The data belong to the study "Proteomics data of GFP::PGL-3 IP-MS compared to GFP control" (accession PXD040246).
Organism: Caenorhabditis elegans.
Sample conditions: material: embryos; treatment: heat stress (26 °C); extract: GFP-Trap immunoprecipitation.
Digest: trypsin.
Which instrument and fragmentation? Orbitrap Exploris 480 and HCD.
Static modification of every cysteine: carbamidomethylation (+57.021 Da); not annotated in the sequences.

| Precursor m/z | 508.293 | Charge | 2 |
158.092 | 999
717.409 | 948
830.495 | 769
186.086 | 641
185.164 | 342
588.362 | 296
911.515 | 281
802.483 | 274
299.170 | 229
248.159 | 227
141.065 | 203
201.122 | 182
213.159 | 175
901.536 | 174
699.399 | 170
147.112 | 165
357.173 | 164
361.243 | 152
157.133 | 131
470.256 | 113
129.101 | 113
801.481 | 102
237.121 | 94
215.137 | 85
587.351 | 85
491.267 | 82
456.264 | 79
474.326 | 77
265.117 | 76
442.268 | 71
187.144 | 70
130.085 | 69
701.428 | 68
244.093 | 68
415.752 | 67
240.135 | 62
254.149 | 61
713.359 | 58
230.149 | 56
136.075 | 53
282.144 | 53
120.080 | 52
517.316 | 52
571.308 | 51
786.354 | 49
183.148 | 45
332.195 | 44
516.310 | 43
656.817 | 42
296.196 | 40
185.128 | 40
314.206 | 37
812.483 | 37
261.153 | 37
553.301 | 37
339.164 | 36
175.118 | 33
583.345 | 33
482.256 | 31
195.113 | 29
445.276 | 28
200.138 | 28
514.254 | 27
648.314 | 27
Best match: NAIENLLTK [99%]
PTMs: none
Matched intensity: 63%
Cleavages seen: 7 of 8
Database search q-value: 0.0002
Species: Caenorhabditis elegans
Measured neutral mass: 1014.571 Da
What each peak is:
* 129.101 = y1-H2O
* 130.085 = y1-NH3
* 147.112 = y1
* 157.133 = internal AI-CO
* 158.092 = a2
* 185.128 = internal AI
* 186.086 = b2
* 187.144 = internal LT-CO
* 215.137 = internal LT
* 230.149 = y2-H2O
* 244.093 = internal EN
* 248.159 = y2
* 282.144 = b3-NH3
* 299.170 = b3
* 339.164 = internal IEN-H2O
* 357.173 = internal IEN
* 361.243 = y3
* 415.752 = y7++
* 442.268 = y8-H2O++
* 470.256 = internal IENL
* 474.326 = y4
* 699.399 = y6-H2O
* 717.409 = y6
* 812.483 = y7-H2O
* 830.495 = y7
* 901.536 = y8